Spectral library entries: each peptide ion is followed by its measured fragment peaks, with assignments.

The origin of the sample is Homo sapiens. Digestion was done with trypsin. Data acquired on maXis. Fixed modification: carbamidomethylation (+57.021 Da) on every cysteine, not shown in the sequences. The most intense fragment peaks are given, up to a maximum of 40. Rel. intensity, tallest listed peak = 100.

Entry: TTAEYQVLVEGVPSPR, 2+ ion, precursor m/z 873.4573
274.1420: 8 "b3"
385.1730: 8 "b4-H2O"
391.1920: 6
403.1830: 13 "b4"
438.2300: 8
456.2580: 93 "y4"
474.2420: 8
492.2160: 7
538.2500: 8 "a5"
542.2740: 9
555.3270: 17 "y5"
566.2530: 9 "b5"
574.2610: 8
612.3470: 32 "y6"
613.2660: 6
615.3320: 7
666.3140: 6 "a6"
676.2970: 10 "b6-H2O"
694.3080: 32 "b6"
737.4220: 11
741.3890: 72 "y7"
757.3550: 10
775.3600: 14 "b7-H2O"
789.4890: 8
793.3760: 22 "b7"
803.4120: 17
840.4600: 43 "y8"
864.4740: 6
871.4410: 10
906.4610: 9 "b8"
953.5370: 100 "y9"
987.5140: 7 "b9-H2O"
1005.5260: 20 "b9"
1052.6080: 57 "y10"
1134.5620: 10 "b10"
1180.6680: 34 "y11"
1285.6160: 12
1326.7030: 7 "y12-NH3"
1343.7350: 28 "y12"
1543.8149: 6 "y14"
Confidence in the match: 99%

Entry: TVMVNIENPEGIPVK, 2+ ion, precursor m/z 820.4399
332.1630: 28 "b3"
343.2340: 44 "y3"
345.1700: 8
397.2050: 9 "PEGI internal"
431.2330: 13 "b4"
483.2300: 8
513.3310: 11
522.2630: 10
528.2460: 13 "b5-NH3"
537.2350: 7
545.2770: 12 "b5"
548.3030: 7 "y10^2"
582.7980: 7
605.3260: 10 "y11^2"
612.3000: 10
658.3530: 18 "b6"
688.3690: 8
739.4370: 46 "y7"
791.4090: 7
798.8940: 7
809.4190: 7
812.9230: 9
823.9000: 8
837.4690: 7
853.4790: 35 "y8"
915.4520: 10
982.5200: 100 "y9"
1068.4830: 9
1095.6060: 31 "y10"
1097.5670: 7
1190.4940: 7
1209.6429: 45 "y11"
1280.6490: 6
1297.6541: 8 "b12"
1308.7150: 12 "y12"
1310.7209: 7
1439.7581: 27 "y13"
1641.7450: 35
1818.6980: 8
2161.0049: 13
Confidence in the match: 99%